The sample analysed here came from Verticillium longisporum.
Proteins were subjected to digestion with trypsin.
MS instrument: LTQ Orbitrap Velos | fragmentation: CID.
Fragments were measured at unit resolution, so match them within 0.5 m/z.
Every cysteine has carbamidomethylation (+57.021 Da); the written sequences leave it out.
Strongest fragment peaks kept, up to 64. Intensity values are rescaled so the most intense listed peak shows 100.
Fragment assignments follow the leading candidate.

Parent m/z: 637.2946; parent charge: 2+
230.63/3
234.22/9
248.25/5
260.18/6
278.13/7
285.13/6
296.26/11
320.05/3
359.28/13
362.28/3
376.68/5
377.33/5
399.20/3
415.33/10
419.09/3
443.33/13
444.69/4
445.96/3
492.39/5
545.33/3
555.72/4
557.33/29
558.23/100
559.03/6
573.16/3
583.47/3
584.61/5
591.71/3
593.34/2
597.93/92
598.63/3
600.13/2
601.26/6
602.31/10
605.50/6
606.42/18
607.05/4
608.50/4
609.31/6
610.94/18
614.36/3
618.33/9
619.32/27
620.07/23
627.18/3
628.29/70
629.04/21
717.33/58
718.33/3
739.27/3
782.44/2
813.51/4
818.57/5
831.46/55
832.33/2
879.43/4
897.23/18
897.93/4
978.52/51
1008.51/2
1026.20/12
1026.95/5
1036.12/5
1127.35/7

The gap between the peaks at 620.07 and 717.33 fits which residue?
That is a gap of 97.26, so it matches proline (P) (residue mass 97.05).

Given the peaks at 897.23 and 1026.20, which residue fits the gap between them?
The spacing of 128.97 matches glutamate (E), whose residue mass is 129.04.

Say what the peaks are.
y2 at 248.25, y3 at 377.33, y4 at 492.39, y5 at 620.07, y6 at 717.33, y7 at 831.46, y8 at 978.52, y9++ at 558.23, b3 at 296.26, b4 at 443.33, b5 at 557.33, b7 at 782.44, b8 at 897.23, b9 at 1026.20, b10 at 1127.35, y5-H2O at 602.31, y7-H2O at 813.51, b3-H2O at 278.13, b8-H2O at 879.43, b9-H2O at 1008.51, a4 at 415.33, y6++ or y3-H2O at 359.28, parent-H2O++ at 628.29, y6 iso1 at 718.33, y7 iso1 at 832.33

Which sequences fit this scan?
GTHFNPQDETK [0.99]

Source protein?
Glucose-methanol-choline oxidoreductase N-terminal domain-containing protein (BN1723_015435, A0A0G4MXX7), residues 632 to 642 (not unique: other genes encoding it, 5).